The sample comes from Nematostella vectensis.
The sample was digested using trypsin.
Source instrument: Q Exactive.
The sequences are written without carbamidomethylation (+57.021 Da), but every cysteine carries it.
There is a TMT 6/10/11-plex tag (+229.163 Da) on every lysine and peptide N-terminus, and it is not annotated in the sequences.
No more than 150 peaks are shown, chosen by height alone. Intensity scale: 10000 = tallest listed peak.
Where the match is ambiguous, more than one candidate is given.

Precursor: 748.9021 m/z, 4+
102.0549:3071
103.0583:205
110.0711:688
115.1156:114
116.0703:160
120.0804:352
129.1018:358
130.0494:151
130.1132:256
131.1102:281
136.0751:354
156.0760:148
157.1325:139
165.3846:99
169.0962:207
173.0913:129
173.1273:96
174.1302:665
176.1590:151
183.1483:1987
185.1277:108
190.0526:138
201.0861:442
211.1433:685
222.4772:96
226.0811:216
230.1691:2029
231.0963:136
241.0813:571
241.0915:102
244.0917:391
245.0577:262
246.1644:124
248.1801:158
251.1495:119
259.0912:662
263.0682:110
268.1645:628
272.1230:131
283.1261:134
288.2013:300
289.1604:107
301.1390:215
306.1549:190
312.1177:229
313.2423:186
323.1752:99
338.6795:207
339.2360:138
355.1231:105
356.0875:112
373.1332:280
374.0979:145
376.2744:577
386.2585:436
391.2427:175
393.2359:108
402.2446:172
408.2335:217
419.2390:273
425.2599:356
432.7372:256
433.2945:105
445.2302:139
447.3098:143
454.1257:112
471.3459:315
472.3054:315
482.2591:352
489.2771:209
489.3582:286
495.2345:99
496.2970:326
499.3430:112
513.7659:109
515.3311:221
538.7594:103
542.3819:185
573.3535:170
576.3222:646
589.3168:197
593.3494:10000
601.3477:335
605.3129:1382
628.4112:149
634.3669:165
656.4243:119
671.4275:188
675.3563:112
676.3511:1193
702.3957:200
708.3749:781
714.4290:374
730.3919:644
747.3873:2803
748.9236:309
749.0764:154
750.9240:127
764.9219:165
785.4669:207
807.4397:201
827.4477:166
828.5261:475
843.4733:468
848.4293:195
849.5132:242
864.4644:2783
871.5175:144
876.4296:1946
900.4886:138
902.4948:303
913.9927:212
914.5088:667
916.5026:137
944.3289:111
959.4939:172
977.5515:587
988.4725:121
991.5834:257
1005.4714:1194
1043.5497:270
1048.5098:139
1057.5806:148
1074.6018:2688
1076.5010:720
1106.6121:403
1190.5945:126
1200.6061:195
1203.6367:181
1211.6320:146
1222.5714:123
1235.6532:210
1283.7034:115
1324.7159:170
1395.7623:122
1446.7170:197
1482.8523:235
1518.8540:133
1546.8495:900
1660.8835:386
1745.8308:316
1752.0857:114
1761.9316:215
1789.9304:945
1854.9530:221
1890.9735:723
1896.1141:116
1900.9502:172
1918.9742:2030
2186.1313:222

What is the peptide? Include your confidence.
M[Oxidation]LDAAEEALKNEEPIGVDPAHLR - firm

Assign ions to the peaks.
288.2013: y2
425.2599: y3
496.2970: y4
593.3494: y5
708.3749: y6
807.4397: y7
864.4644: y8
432.7372: y8^2
977.5515: y9
489.2771: y9^2
1074.6018: y10
1203.6367: y11
1446.7170: y13
902.4948: y14^2
605.3129: b3
676.3511: b4
876.4296: b6
1005.4714: b7
1076.5010: b8
1546.8495: b10
1660.8835: b11
1789.9304: b12
1918.9742: b13
2186.1313: b16
1200.6061: b18^2
408.2335: y3-NH3
576.3222: y5-NH3
1057.5806: y10-NH3
1482.8523: b10-CH4SO
764.9219: b10-H2O^2
1900.9502: b13-H2O
848.4293: a6
1048.5098: a8
1518.8540: a10
1761.9316: a12
1890.9735: a13
157.1325: int. AL-CO
169.0962: int. PA
173.0913: int. AE-CO
183.1483: int. PI-CO
185.1277: int. AL
201.0861: int. AE
211.1433: int. PI
226.0811: int. NE-H2O
231.0963: int. EE-CO
241.0813: int. EE-H2O
244.0917: int. NE
251.1495: int. HL
259.0912: int. EE
268.1645: int. PIG
272.1230: int. AAE
306.1549: int. PAH
355.1231: int. NEE-H2O
373.1332: int. NEE
419.2390: int. PAHL
471.3459: int. LK
472.3054: int. KN
482.2591: int. PIGVD
542.3819: int. ALK
601.3477: int. KNE
656.4243: int. ALKN
671.4275: int. EALK
714.4290: int. LKNE
730.3919: int. KNEE
102.0549: Imm-E
110.0711: Imm-H
230.1691: cleaved tag
103.0583: Imm-E iso1

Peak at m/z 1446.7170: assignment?
It is y13 at m/z 1446.7170: the last 13 residues (NEEPIGVDPAHLR), charge 1+.

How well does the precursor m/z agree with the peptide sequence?
Theoretical m/z 748.9008; mass error +1.7 ppm.